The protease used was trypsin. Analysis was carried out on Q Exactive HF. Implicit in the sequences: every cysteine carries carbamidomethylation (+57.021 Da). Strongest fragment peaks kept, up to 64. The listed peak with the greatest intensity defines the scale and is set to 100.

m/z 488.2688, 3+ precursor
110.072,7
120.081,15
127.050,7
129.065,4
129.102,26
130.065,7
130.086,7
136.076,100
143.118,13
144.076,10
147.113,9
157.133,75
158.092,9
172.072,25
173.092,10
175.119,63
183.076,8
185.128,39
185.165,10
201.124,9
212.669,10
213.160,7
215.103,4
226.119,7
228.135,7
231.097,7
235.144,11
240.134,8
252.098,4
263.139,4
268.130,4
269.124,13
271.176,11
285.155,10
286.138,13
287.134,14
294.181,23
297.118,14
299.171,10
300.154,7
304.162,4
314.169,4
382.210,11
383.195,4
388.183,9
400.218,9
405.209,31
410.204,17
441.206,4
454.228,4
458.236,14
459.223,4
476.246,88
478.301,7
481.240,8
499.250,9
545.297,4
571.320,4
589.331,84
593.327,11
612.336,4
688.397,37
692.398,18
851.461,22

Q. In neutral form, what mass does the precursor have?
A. That works out to 1461.785 Da: (m/z − 1.00728) × 3.

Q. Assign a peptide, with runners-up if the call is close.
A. ALEAGGLYVLATER
Confidence: very strong

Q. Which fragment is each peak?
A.
* 175.119 = y1
* 304.162 = y2
* 405.209 = y3
* 476.246 = y4
* 589.331 = y5
* 688.397 = y6
* 851.461 = y7
* 185.128 = b2
* 314.169 = b3
* 499.250 = b6
* 612.336 = b7
* 158.092 = y1-NH3
* 287.134 = y2-NH3
* 388.183 = y3-NH3
* 458.236 = y4-H2O
* 459.223 = y4-NH3
* 571.320 = y5-H2O
* 481.240 = b6-H2O
* 157.133 = a2
* 129.065 = int AG
* 173.092 = int AT
* 185.165 = int VL-CO
* 213.160 = int VL
* 228.135 = int GGL
* 231.097 = int TE
* 235.144 = int YV-CO
* 263.139 = int YV
* 299.171 = int AGGL
* 136.076 = Imm-Y